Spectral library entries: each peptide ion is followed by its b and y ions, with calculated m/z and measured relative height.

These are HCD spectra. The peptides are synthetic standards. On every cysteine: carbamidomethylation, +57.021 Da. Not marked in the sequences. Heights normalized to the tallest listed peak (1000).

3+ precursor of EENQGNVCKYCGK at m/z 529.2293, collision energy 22
• [543.247:1000] [y9^2+]
• [664.298:482] [y11^2+]
• [607.276:219] [y10^2+]
• [457.715:106] [y7^2+]
• [408.181:101] [y6^2+]
• [514.736:94] [y8^2+]
• [328.165:59] [y5^2+]
• [527.228:49] [y4]
• [259.092:45] [b2]
• [728.819:35] [y12^2+]
• [364.165:22] [y3]
• [815.354:6] [y6]
• [204.134:5] [y2]

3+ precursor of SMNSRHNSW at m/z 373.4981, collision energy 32
• [205.097:1000] [y1]
• [292.129:444] [y2]
• [786.364:396] [y6]
• [576.256:333] [b5]
• [414.182:326] [b7^2+]
• [450.707:300] [y7^2+]
• [900.407:286] [y7]
• [713.315:274] [b6]
• [219.080:199] [b2]
• [357.161:170] [b6^2+]
• [516.227:166] [y8^2+]
• [827.358:81] [b7]
• [406.172:78] [y3]

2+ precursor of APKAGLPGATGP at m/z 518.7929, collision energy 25
• [173.092:1000] [y2]
• [499.251:750] [y6]
• [538.335:718] [b6]
• [116.071:681] [y1]
• [864.494:403] [b10]
• [274.140:363] [y3]
• [763.446:281] [b9]
• [921.515:280] [b11]
• [461.261:227] [b11^2+]
• [483.274:190] [y11^2+]
• [432.751:100] [b10^2+]
• [297.192:67] [b3]
• [368.229:64] [b4]
• [382.227:62] [b9^2+]
• [169.097:53] [b2]
• [692.409:43] [b8]
• [868.489:40] [y10]
• [425.251:39] [b5]
• [635.388:31] [b7]
• [345.177:28] [y4]
• [402.198:28] [y5]
• [740.394:27] [y9]
• [612.335:18] [y7]
• [346.708:14] [b8^2+]
• [669.357:13] [y8]
• [965.541:8] [y11]
• [434.748:6] [y10^2+]
• [318.197:2] [b7^2+]

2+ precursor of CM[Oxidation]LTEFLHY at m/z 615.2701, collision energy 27
• [922.467:1000] [y7]
• [809.383:756] [y6]
• [308.073:620] [b2]
• [319.140:552] [y2]
• [524.733:496] [b8^2+]
• [708.335:313] [y5]
• [421.157:310] [b3]
• [579.293:231] [y4]
• [911.400:166] [b7]
• [432.224:130] [y3]
• [522.205:99] [b4]
• [798.316:91] [b6]
• [182.081:83] [y1]
• [1069.502:72] [y8]
• [651.248:66] [b5]
• [535.255:47] [y8^2+]
• [1048.459:18] [b8]

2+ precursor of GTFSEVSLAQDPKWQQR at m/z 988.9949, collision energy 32
• [842.463:1000] [y6]
• [1156.586:242] [y9]
• [1356.702:230] [y11]
• [957.490:170] [y7]
• [1085.549:134] [y8]
• [1269.670:98] [y10]
• [617.315:98] [y4]
• [431.236:89] [y3]
• [1455.770:71] [y12]
• [175.119:67] [y1]
• [728.389:55] [y12^2+]
• [303.178:47] [y2]
• [678.855:42] [y11^2+]
• [522.219:40] [b5]
• [621.288:38] [b6]
• [836.426:34] [y14^2+]
• [393.177:31] [b4]
• [708.320:25] [b7]
• [306.145:22] [b3]
• [578.797:21] [y9^2+]
• [821.404:21] [b8]
• [1584.813:18] [y13]
• [745.410:18] [y5]
• [1135.527:16] [b11]
• [909.960:15] [y15^2+]
• [635.339:15] [y10^2+]
• [892.441:14] [b9]
• [1671.845:12] [y14]
• [159.076:10] [b2]

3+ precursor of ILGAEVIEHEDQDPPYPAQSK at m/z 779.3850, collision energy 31
• [887.462:1000] [y8]
• [530.293:637] [y5]
• [444.235:250] [y8^2+]
• [227.175:227] [b2]
• [790.409:193] [y7]
• [1055.490:189] [y19^2+]
• [284.197:133] [b3]
• [693.357:81] [y6]
• [234.145:63] [y2]
• [1449.686:56] [b13]
• [362.203:54] [y3]
• [756.342:47] [y13^2+]
• [147.113:45] [y1]
• [1112.032:41] [y20^2+]
• [433.241:41] [y4]
• [926.939:39] [y16^2+]
• [1511.676:38] [y13]
• [395.708:36] [y7^2+]
• [1002.489:33] [y9]
• [877.405:32] [y15^2+]
• [1245.575:29] [y11]
• [583.345:28] [b6]
• [991.461:27] [y17^2+]
• [1374.617:25] [y12]
• [355.234:23] [b4]
• [1091.573:20] [b10]
• [484.277:20] [b5]
• [820.863:16] [y14^2+]

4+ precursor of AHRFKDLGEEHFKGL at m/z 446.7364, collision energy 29
• [464.287:1000] [y4]
• [527.775:980] [b9^2+]
• [301.176:942] [y5^2+]
• [525.947:927] [y13^3+]
• [320.688:923] [b5^2+]
• [571.634:775] [y14^3+]
• [209.103:718] [b2]
• [458.730:718] [y8^2+]
• [378.201:689] [b6^2+]
• [592.296:685] [b10^2+]
• [132.102:663] [y1]
• [551.615:606] [b14^3+]
• [434.743:553] [b7^2+]
• [365.698:552] [y6^2+]
• [201.120:546] [y5^3+]
• [515.272:528] [y9^2+]
• [660.826:522] [b11^2+]
• [532.607:510] [b13^3+]
• [440.886:499] [b11^3+]
• [317.218:477] [y3]
• [189.123:423] [y2]
• [572.785:386] [y10^2+]
• [601.346:356] [y5]
• [365.204:292] [b3]
• [463.254:283] [b8^2+]
• [734.360:259] [b12^2+]
• [916.452:232] [y8]
• [755.395:213] [b6]
• [640.368:148] [b5]
• [512.273:133] [b4]
• [183.106:130] [b3^2+]
• [730.388:93] [y6]
• [395.200:70] [b10^3+]
• [430.219:61] [y7^2+]
• [352.186:60] [b9^3+]
• [473.914:52] [y12^3+]
• [256.640:48] [b4^2+]
• [489.909:44] [b12^3+]
• [710.367:42] [y12^2+]
• [859.431:33] [y7]
• [1054.543:31] [b9]

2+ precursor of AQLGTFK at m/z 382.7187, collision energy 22
• [565.334:1000] [y5]
• [200.103:602] [b2]
• [452.250:312] [y4]
• [347.200:79] [y6^2+]
• [313.187:68] [b3]
• [693.393:53] [y6]
• [147.113:48] [y1]
• [294.181:31] [y2]

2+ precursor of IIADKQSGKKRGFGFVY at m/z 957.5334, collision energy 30
• [866.996:1000] [b16^2+]
• [751.417:838] [y13^2+]
• [844.449:514] [y15^2+]
• [1373.732:388] [y12]
• [1245.674:377] [y11]
• [817.462:357] [b15^2+]
• [808.931:241] [y14^2+]
• [900.991:226] [y16^2+]
• [973.525:211] [y8]
• [227.175:199] [b2]
• [1158.642:158] [y10]
• [413.239:156] [b4]
• [669.393:127] [b6]
• [845.430:118] [y7]
• [541.334:92] [b5]
• [743.928:92] [b14^2+]
• [1501.827:92] [y13]
• [1687.891:89] [y15]
• [715.417:82] [b13^2+]
• [941.541:81] [b9]
• [756.425:73] [b7]
• [1101.620:62] [y9]
• [281.150:48] [y2]
• [182.081:44] [y1]

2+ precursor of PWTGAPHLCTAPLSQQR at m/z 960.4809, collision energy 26
• [1407.716:1000] [y12]
• [818.915:750] [y15^2+]
• [704.362:715] [y12^2+]
• [513.246:612] [b5]
• [1060.520:502] [y9]
• [728.405:490] [y6]
• [860.441:336] [b8]
• [768.391:250] [y14^2+]
• [1192.557:245] [b11]
• [1173.604:236] [y10]
• [911.954:233] [y16^2+]
• [900.490:160] [y8]
• [284.139:149] [b2]
• [385.187:138] [b3]
• [799.442:134] [y7]
• [1636.822:128] [y15]
• [1121.520:121] [b10]
• [747.357:117] [b7]
• [442.208:60] [b4]
• [1310.663:58] [y11]
• [175.119:57] [y1]
• [739.880:54] [y13^2+]
• [518.268:53] [y4]
• [1020.472:53] [b9]
• [1402.694:42] [b13]

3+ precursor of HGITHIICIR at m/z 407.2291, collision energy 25
• [561.318:1000] [y4]
• [273.643:583] [b5^2+]
• [546.278:519] [b5]
• [448.234:415] [y3]
• [674.402:328] [y5]
• [541.811:256] [y9^2+]
• [330.185:201] [b6^2+]
• [409.219:149] [b4]
• [406.234:108] [y6^2+]
• [456.758:67] [y7^2+]
• [308.172:55] [b3]
• [175.119:53] [y1]
• [195.088:53] [b2]
• [337.705:43] [y5^2+]
• [386.727:41] [b7^2+]
• [288.203:36] [y2]
• [659.362:32] [b6]
• [466.742:30] [b8^2+]
• [281.163:26] [y4^2+]
• [513.300:18] [y8^2+]
• [811.461:18] [y6]
• [912.508:8] [y7]
• [224.620:3] [y3^2+]
• [772.446:3] [b7]
• [523.284:2] [b9^2+]
• [932.477:1] [b8]

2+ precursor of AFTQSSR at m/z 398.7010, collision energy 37
• [578.289:1000] [y5]
• [175.119:454] [y1]
• [349.183:445] [y3]
• [477.242:411] [y4]
• [219.113:141] [b2]
• [262.151:133] [y2]
• [725.358:39] [y6]

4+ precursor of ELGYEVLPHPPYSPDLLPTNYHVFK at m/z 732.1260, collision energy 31
• [1005.515:1000] [y8]
• [503.261:889] [y8^2+]
• [197.128:164] [y3^2+]
• [243.134:140] [b2]
• [908.462:125] [y7]
• [1118.599:115] [y9]
• [944.486:111] [y16^2+]
• [559.803:103] [y9^2+]
• [807.415:86] [y6]
• [1232.631:75] [b11]
• [294.181:73] [y2]
• [300.155:69] [b3]
• [530.309:65] [y4]
• [147.113:64] [y1]
• [804.414:53] [b7]
• [691.330:53] [b6]
• [463.219:47] [b4]
• [847.907:45] [b15^2+]
• [1346.710:45] [y11]
• [693.372:43] [y5]
• [393.250:43] [y3]
• [592.261:36] [b5]
• [616.819:34] [b11^2+]
• [904.449:32] [b16^2+]
• [790.393:29] [b14^2+]
• [1061.542:22] [y18^2+]
• [698.351:19] [b12^2+]
• [722.385:18] [y12^2+]
• [708.030:16] [y18^3+]